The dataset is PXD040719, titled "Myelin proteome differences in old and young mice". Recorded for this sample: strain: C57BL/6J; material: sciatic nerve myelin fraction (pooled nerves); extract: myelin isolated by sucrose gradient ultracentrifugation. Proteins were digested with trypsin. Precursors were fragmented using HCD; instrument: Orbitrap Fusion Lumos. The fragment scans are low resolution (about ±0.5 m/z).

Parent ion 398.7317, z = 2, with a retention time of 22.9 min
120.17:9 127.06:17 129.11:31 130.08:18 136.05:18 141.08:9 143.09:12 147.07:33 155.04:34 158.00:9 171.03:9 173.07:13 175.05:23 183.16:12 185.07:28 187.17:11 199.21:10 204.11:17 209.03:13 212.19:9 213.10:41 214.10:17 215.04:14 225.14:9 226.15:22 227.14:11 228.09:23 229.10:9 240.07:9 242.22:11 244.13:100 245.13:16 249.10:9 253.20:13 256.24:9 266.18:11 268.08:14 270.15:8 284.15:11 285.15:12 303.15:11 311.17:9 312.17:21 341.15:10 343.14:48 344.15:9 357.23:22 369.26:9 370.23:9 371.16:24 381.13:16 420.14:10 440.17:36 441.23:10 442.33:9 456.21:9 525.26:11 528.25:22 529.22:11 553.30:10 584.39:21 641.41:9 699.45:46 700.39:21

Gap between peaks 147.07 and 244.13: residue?
The step is 97.06; proline (P) has residue mass 97.05 and matches it.

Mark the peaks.
y1 +K (147.07) | y2 +P (244.13) | y3 +L (357.23) | y5 +VQ (584.39) | y6 +D (699.45) | b2 +PD (213.10) | b3 +V (312.17) | b4 +Q (440.17) | b5 +L (553.30) | y1-H2O (129.11) | y2-H2O (226.15) | a2 (185.07) | a3 (284.15) | b4 isotope (441.23) | y6 isotope (700.39)

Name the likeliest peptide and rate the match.
PDVQLPK
Match confidence: 99%

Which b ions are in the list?
b2, b3, b4 and b5.

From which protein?
Periaxin (Prx, O55103), residues 524 to 530.

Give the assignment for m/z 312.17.
m/z: 312.17 | Ion: b3 | Description: the first 3 residues (PDV), charge 1+